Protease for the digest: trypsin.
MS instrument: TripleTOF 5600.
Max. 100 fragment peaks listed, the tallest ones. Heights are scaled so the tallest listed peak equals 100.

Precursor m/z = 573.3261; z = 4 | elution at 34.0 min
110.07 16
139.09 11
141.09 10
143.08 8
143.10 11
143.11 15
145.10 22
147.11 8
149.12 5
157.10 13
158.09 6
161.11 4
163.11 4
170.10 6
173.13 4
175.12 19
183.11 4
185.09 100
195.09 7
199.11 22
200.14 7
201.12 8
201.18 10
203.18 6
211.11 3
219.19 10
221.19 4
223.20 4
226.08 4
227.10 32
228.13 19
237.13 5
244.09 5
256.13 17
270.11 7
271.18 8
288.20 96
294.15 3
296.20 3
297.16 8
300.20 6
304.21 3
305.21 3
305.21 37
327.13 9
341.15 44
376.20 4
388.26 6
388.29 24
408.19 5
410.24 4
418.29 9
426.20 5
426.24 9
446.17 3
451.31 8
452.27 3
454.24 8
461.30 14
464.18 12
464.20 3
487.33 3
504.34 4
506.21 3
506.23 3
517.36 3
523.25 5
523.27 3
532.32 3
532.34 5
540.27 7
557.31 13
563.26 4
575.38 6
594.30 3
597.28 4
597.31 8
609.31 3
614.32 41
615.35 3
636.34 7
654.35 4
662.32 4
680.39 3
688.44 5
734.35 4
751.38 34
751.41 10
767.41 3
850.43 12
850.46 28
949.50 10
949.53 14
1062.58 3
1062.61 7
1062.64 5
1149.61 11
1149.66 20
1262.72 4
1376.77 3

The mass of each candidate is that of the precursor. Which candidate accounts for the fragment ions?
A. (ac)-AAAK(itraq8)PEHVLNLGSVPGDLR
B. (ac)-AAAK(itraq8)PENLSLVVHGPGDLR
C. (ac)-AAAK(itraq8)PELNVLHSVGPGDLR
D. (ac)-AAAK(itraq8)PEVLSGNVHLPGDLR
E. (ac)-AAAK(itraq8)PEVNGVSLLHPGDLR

Option: B; peptide: (ac)-AAAK(itraq8)PENLSLVVHGPGDLR. Matched fragment ions of the b and y series: 7 for A, 14 for B, 8 for C, 7 for D and 7 for E.

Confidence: high
Fragment ions:
imm H 110.07
AA internal 143.08
a2 157.10
y1-NH3 158.09
LS-CO internal 173.13
y1 175.12
LS-H2O internal 183.11
b2 185.09
HG internal 195.09
PE-CO internal 199.11
LS internal 201.12
EN-H2O internal 226.08
PE internal 227.10
a3 228.13
EN internal 244.09
b3 256.13
PGD internal 270.11
y2-NH3 271.18
y2 288.20
cleaved tag 305.21
GPGD internal 327.13
PEN internal 341.15
y7++ 376.20
AK(itraq8) internal 504.34
y5-NH3 540.27
y5 557.31
y6-NH3 597.31
y6 614.32
PENLSL internal 654.35
b4 688.44
y7-NH3 734.35
y7 751.38
y8 850.46
y9 949.53
y10 1062.61
y12 1262.72
y13 1376.77